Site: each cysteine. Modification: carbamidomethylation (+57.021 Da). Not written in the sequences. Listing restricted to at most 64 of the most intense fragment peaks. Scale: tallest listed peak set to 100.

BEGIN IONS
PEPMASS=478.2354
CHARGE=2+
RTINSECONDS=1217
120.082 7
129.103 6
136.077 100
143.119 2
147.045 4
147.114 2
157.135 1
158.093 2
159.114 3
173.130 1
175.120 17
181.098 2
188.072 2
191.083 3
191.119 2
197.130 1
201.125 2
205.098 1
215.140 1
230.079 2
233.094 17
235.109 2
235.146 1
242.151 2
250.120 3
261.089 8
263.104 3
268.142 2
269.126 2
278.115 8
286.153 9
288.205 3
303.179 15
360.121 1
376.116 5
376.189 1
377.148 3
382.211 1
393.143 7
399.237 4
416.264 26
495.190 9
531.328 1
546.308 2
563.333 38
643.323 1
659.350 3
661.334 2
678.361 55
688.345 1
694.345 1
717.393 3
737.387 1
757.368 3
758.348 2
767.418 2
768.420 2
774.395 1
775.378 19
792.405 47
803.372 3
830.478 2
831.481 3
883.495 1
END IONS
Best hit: YNDFLQR
Confidence in the match: 0.99
Elemental formula: C43H62N12O13
Calculated mass: 954.4559 Da
Precursor mass error: +0.3 ppm
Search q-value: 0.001
Observed mass: 954.456 Da
Termini: one end was not made by the enzyme
Matched peaks:
Imm-Y: 136.077
y(5): 678.361
y(6): 792.405
y(4): 563.333
y(3): 416.264
y(6)-17: 775.378
y(1): 175.120
y(2): 303.179
y(2)-17: 286.153
b(2): 278.115
b(2)-17: 261.089
Imm-F: 120.082
b(3): 393.143
b(3)-17: 376.116
y(3)-17: 399.237
int(NDF): 377.148
a(2): 250.120
int(DF): 263.104
y(5)-17: 661.334
int(ND): 230.079
y(1)-17: 158.093
int(DF-28): 235.109
int(LQ): 242.151
y(4)-17: 546.308
y(6)-18: 774.395
int(DFL): 376.189

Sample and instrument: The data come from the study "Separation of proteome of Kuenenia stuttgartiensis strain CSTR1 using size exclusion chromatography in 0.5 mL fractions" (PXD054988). Derived from Candidatus Kuenenia stuttgartensis. Recorded for this sample: run type: fraction series; strain: CSTR1; material: cell extract; extract: size exclusion fraction F3 (0.5 mL); fraction: F3. The peptides result from digestion with trypsin. Spectra from Orbitrap Fusion, fragmentation method HCD.